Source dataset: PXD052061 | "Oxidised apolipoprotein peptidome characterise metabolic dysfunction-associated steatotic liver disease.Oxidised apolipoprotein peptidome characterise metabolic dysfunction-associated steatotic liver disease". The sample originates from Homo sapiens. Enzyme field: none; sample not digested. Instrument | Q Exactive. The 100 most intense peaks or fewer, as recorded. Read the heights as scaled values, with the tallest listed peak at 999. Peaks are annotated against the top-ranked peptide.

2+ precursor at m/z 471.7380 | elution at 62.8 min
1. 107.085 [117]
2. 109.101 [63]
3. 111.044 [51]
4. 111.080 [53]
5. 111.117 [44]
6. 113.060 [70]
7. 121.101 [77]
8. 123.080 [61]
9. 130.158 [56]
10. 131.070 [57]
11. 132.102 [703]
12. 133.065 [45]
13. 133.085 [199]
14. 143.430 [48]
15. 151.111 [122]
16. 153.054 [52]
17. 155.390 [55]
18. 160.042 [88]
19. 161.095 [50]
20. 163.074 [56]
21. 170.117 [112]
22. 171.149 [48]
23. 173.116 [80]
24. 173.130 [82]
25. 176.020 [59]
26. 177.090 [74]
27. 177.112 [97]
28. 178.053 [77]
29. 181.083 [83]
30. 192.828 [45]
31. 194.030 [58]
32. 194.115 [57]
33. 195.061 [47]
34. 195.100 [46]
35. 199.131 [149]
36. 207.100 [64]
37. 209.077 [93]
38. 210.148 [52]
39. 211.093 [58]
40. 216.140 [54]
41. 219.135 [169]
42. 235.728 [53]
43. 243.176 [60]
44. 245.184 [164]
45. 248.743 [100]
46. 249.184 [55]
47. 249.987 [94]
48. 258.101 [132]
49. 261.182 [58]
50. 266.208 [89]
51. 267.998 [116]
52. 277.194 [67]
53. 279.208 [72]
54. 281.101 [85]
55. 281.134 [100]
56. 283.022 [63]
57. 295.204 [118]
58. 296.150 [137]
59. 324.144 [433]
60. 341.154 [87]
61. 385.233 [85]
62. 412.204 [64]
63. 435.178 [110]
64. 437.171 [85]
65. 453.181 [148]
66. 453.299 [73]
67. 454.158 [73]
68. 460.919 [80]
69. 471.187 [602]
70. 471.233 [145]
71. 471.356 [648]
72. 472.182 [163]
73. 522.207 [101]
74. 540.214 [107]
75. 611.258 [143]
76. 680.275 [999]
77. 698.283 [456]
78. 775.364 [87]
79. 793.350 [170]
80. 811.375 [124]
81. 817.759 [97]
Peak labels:
mz,ion
132.102,y1
245.184,y2
324.144,b2
453.181,b3
540.214,b4
611.258,b5
698.283,b6
811.375,b7
435.178,b3-H2O
522.207,b4-H2O
680.275,b6-H2O
793.350,b7-H2O
296.150,a2
ID: HWESASLL
Probability: 0.95
Other contenders: none in contention
Mods: none; Formula: C43H63N11O13; Calculated monoisotopic mass: 941.4607 Da; Precursor mass error: +0.8 ppm; Intensity explained: 37%; Backbone bonds with an ion: 6 of 7; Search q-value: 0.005; Protein match: Complement C3 (C3, P01024); Protein positions: 1312-1319; Species: Homo sapiens; Precursor neutral mass: 941.461 Da; Order not shown by the fragments: H1-W2